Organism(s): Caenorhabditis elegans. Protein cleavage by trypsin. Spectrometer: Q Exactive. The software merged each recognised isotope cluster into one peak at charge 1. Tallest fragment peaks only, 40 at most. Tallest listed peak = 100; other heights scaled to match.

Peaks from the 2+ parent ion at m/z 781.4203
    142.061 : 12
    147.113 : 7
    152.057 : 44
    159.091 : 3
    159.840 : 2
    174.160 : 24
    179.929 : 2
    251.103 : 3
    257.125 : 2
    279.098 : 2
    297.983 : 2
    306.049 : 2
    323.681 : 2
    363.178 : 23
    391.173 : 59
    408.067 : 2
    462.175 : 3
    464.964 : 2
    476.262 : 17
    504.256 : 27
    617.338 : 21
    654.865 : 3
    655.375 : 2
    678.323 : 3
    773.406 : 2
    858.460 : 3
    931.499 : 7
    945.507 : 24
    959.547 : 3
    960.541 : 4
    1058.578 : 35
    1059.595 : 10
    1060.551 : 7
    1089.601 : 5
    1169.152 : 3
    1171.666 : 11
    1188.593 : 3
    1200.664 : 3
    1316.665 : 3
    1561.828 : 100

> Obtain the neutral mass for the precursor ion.
The neutral mass is 1560.826 Da, from (m/z − 1.00728) × 2.

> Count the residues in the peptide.
Residue count: 14.

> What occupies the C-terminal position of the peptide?
K (lysine).

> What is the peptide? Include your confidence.
[Gln->pyro-Glu]-QAAHIISNLEQQVK
ID confidence: near certain

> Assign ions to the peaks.
147.113 = y(1), 257.125 = internal QQ, 363.178 = a(4), 391.173 = b(4), 476.262 = a(5), 504.256 = b(5), 617.338 = b(6), 654.865 = y(11)++, 858.460 = y(7), 931.499 = b(9), 945.507 = y(8), 1058.578 = y(9), 1060.551 = b(10), 1171.666 = y(10), 1188.593 = b(11), 1316.665 = b(12), 1561.828 = precursor

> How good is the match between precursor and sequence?
Compared with the calculated m/z (781.4203), the error amounts to 0.0 ppm.

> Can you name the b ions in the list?
b4, b5, b6, b9, b10, b11 and b12.

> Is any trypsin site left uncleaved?
There are none.

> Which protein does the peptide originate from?
Nucleolar protein 16 (nol-16, Q94402), residues 105 to 118.